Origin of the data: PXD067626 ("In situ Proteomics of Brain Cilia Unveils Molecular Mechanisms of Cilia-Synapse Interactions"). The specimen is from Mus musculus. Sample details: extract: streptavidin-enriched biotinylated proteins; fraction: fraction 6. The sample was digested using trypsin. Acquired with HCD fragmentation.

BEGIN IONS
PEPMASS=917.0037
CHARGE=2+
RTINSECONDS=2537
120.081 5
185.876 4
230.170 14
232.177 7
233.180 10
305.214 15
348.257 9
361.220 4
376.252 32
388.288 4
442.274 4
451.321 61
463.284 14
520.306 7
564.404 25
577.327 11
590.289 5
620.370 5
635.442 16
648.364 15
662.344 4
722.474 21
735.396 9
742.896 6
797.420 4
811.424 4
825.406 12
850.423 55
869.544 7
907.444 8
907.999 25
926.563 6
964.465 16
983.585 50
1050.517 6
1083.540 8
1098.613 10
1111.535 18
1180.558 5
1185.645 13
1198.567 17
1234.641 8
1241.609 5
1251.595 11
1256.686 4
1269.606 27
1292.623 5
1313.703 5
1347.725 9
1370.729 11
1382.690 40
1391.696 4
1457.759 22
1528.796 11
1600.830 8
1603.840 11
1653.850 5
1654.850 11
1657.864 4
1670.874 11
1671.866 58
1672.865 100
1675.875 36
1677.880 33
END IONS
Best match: (tmtpro)-ASGGASDGGFSAIK(tmtpro), near certain, 99%
Mods: a TMTpro tag on the N-terminus and a TMTpro tag on K14 | Elemental formula: C67[13C]14H131N17[15N]4O26 | Theoretical neutral mass: 1831.9925 Da | Precursor mass error: +0.2 ppm | Matched intensity: 60% | Bonds covered: 13 of 13 | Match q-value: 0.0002 | From protein: Proline dehydrogenase 1, mitochondrial (Prodh, Q9WU79) | Organism: Mus musculus | Neutral mass: 1831.993 Da | Residues the ladder does not order: none
Identified fragments: [(120.081, "imm. F"), (305.214, "tag ion"), (348.257, "a1"), (376.252, "b1"), (451.321, "y1"), (463.284, "b2"), (520.306, "b3"), (564.404, "y2"), (577.327, "b4"), (620.370, "a5"), (635.442, "y3"), (648.364, "b5"), (722.474, "y4"), (735.396, "b6"), (850.423, "b7"), (869.544, "y5"), (907.444, "b8"), (907.999, "prec-H2O++"), (926.563, "y6"), (964.465, "b9"), (983.585, "y7"), (1083.540, "a10"), (1098.613, "y8"), (1111.535, "b10"), (1180.558, "b11-H2O"), (1185.645, "y9"), (1198.567, "b11"), (1241.609, "a12"), (1251.595, "b12-H2O"), (1256.686, "y10"), (1269.606, "b12"), (1313.703, "y11"), (1370.729, "y12"), (1382.690, "b13"), (1457.759, "y13")]